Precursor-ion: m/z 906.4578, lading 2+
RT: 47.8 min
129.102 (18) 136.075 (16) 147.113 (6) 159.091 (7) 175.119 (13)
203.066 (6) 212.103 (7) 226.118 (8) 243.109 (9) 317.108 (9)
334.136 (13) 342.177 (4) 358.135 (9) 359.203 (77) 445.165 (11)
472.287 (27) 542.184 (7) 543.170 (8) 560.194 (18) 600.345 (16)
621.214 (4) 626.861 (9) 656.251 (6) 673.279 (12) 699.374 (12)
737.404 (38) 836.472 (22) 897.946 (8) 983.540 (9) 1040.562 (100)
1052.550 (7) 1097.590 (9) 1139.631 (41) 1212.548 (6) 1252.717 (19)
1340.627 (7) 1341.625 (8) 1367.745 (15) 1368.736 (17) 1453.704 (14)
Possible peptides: {"DSNQDLVGFVHQIPSR": "99%"}
Modifications: none
Molecular formula: C78H122N24O26
Calculated mass: 1810.8962 Da
Mass error: +2.7 ppm
Share of listed intensity explained: 83%
Measured neutral mass: 1810.901 Da
Fragment matches: 175.119: y1, 203.066: b2, 243.109: internal-NQ, 317.108: b3, 342.177: y3-NH3, 358.135: internal-NQD, 359.203: y3, 445.165: b4, 472.287: y4, 542.184: b5-H2O, 543.170: b5-NH3, 560.194: b5, 600.345: y5, 626.861: y11^2+, 656.251: b6-NH3, 673.279: b6, 737.404: y6, 836.472: y7, 897.946: precursor-NH3^2+, 983.540: y8, 1040.562: y9, 1139.631: y10, 1252.717: y11, 1340.627: b12, 1341.625: b12 M+1, 1367.745: y12, 1368.736: y12 M+1, 1453.704: b13

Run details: Protein cleavage by trypsin. The spectra were recorded on Q Exactive HF.